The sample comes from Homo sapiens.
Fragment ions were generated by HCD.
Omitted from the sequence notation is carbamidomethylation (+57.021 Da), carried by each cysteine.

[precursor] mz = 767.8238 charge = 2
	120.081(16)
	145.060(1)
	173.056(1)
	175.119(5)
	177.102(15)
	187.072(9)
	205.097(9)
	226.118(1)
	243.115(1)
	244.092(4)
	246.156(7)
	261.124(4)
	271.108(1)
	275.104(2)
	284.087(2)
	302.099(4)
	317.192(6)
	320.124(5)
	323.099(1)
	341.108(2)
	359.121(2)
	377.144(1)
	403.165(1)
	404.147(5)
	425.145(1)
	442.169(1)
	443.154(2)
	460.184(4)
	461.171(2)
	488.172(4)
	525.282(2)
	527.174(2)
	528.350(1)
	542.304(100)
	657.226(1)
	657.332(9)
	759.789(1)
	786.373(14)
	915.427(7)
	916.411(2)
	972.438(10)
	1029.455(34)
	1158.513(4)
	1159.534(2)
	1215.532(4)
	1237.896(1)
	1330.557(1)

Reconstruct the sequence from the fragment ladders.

The precursor, m/z 767.8238 with charge state 2+, has neutral mass 1533.633 Da.

y fragments, read from the C-terminus, starting with one water and one proton (19.018):
y1 175.119: +156.101 = R
y2 246.156: +71.037 = A
y3 317.192: +71.036 = A
y5 542.304: +225.112 = a gap that could be P + Q
y6 657.332: +115.028 = D
y7 786.373: +129.041 = E
y? 972.438: +186.065 = a gap that could be W, or A + D, or E + G
y? 1029.455: +57.017 = G
y? 1158.513: +129.058 = E
y? 1215.532: +57.019 = G
y? 1330.557: +115.025 = tentatively D
Intact peptide (MH+) less the final y ion: 204.08 = a gap that could be F + G

b series, N-terminal end first, starting from the mass of a proton (1.007):
b2 205.097: +204.090 = a gap that could be F + G
b3 320.124: +115.027 = tentatively D
b4 377.144: +57.020 = G

Partial sequence: (204.090 Da)(115.027 Da)GEG(186.065 Da)ED(225.112 Da)AAR.

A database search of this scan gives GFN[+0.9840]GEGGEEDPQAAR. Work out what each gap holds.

Gap 204.090 -> GF (204.090)
Gap 115.027 -> N[+0.9840] (115.027)
Gap 186.065 -> GE (186.064)
Gap 225.112 -> PQ (225.111)
Its calculated mass is 1533.633 Da, and the precursor gives 1533.633.

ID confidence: 99%
Assignments: 120.081 imm(F) | 145.060 N[+0.9840]G-CO internal | 173.056 N[+0.9840]G internal | 175.119 y1 | 177.102 a2 | 187.072 GE internal | 205.097 b2 | 226.118 PQ internal | 244.092 GEG internal | 246.156 y2 | 284.087 N[+0.9840]GE-H2O internal | 302.099 N[+0.9840]GE internal | 317.192 y3 | 320.124 b3 | 359.121 N[+0.9840]GEG internal | 377.144 b4 | 488.172 b5-H2O | 525.282 y5-NH3 | 542.304 y5 | 657.332 y6 | 786.373 y7 | 972.438 y9 | 1029.455 y10 | 1158.513 y11 | 1215.532 y12 | 1330.557 y13